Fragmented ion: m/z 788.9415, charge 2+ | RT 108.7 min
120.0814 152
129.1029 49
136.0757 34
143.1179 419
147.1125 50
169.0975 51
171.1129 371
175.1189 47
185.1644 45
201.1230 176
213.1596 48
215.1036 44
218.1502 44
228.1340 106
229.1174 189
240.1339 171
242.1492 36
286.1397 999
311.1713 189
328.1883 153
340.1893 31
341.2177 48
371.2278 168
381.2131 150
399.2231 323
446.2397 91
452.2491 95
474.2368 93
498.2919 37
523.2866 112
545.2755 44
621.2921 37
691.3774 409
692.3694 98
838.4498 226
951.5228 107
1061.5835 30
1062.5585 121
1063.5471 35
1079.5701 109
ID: AVDLVQLFPAAAYAK
Probability correct: 0.99
Also possible: none close
Intensity explained: 92%
Bond coverage: 12 of 14
Order not shown by the fragments: A1-V2, P9-A10
Fragment matches: 120.08: F immonium, 129.10: y1-H2O, 136.08: Y immonium, 143.12: a2, 147.11: y1, 169.10: internal PA, 171.11: b2, 185.16: internal LV-CO, 201.12: y2-NH3, 213.16: internal LV, 215.10: internal VD, 218.15: y2, 228.13: internal VQ, 229.12: internal DL, 240.13: internal PAA, 242.15: internal QL, 286.14: b3, 311.17: internal PAAA, 328.19: internal VDL, 341.22: internal LVQ, 371.23: a4, 381.21: y3, 399.22: b4, 452.25: y4, 474.24: internal PAAAY, 498.29: b5, 523.29: y5, 545.28: internal PAAAYA, 691.38: y7, 838.45: y8, 951.52: y9, 1062.56: y10-NH3

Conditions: The origin of the sample is Microbacterium sp. LEw-1055. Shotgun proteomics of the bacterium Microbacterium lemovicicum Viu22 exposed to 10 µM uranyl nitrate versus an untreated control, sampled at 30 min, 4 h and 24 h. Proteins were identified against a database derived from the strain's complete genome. Recorded for this sample: strain: Viu22. The protease used was trypsin. Note that the instrument was Q Exactive HF.